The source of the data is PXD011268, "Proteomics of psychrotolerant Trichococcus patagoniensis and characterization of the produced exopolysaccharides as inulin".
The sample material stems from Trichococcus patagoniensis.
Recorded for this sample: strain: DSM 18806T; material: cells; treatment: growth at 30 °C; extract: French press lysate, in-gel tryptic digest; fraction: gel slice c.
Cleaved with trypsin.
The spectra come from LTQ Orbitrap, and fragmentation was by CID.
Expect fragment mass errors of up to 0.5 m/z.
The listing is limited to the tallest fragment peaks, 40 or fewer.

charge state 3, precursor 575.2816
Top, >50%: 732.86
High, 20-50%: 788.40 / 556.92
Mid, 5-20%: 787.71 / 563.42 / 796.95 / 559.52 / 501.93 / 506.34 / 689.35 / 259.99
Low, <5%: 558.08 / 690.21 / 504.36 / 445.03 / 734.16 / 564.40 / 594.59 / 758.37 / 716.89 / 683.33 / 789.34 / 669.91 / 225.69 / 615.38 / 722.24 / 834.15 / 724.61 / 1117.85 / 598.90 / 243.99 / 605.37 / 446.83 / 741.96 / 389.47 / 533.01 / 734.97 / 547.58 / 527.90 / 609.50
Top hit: MQSFLDIFHNWSAK
How sure: firm
Next best: none close
Share of listed intensity explained: 51%
Cleavages seen: 6 of 13
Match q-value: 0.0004
From protein: Site-specific DNA-methyltransferase (Adenine-specific) (C8U37_101164, A0A2T5IR87)
Location: 322-335
Organism: Trichococcus patagoniensis
Measured neutral mass: 1722.823 Da
Residues the ladder does not order: F4-L5, I7-H9, N10-K14
Peaks accounted for:
605.37,y5
501.93,y8++
559.52,y9++
689.35,y11++
732.86,y12++
796.95,y13++
259.99,b2
722.24,b6
787.71,y13-H2O++